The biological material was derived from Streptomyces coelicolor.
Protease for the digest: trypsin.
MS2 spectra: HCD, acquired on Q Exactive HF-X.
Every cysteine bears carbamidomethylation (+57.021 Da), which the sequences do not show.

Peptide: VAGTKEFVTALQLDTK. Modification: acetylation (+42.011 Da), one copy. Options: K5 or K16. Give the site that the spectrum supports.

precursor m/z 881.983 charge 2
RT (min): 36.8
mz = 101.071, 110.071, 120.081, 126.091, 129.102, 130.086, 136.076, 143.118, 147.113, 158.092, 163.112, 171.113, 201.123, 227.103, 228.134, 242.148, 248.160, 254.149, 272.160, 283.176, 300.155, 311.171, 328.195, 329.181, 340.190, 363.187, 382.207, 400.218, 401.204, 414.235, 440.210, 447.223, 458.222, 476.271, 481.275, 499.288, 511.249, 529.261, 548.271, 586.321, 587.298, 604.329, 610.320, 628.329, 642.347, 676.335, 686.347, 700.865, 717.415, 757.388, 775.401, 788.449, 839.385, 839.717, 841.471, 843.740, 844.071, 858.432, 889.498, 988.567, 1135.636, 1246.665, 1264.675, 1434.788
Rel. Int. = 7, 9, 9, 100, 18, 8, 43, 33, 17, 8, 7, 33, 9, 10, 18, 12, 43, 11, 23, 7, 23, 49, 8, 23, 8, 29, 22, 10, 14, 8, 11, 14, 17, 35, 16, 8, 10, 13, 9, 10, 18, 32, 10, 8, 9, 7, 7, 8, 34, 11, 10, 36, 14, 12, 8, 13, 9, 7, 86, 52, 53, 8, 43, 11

The modification sits at K5, so the peptide is VAGTK[+42.0106]EFVTALQLDTK. A fit to y8 at 889.498, y9 at 988.567 and y10 at 1135.636 is obtained with K5 and not with K16.

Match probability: 99%
Annotated peaks: 101.071 -> imm Q, 120.081 -> imm F, 126.091 -> imm K(ac)-NH3, 129.102 -> y1-H2O, 130.086 -> y1-NH3, 143.118 -> a2, 147.113 -> y1, 171.113 -> b2, 201.123 -> int VT, 228.134 -> b3, 242.148 -> int LQ, 248.160 -> y2, 254.149 -> int TK[+42.0106]-H2O, 272.160 -> int TK[+42.0106], 300.155 -> int K[+42.0106]E, 311.171 -> b4-H2O, 329.181 -> b4, 363.187 -> y3, 400.218 -> int AGTK[+42.0106], 401.204 -> int TK[+42.0106]E, 414.235 -> int TALQ, 447.223 -> int K[+42.0106]EF, 458.222 -> int GTK[+42.0106]E, 476.271 -> y4, 481.275 -> b5-H2O, 499.288 -> b5, 548.271 -> int TK[+42.0106]EF, 586.321 -> y5-H2O, 587.298 -> y5-NH3, 604.329 -> y5, 610.320 -> b6-H2O, 628.329 -> b6, 717.415 -> y6, 757.388 -> b7-H2O, 775.401 -> b7, 788.449 -> y7, 889.498 -> y8, 988.567 -> y9, 1135.636 -> y10, 1246.665 -> y11-H2O, 1264.675 -> y11, 1434.788 -> y12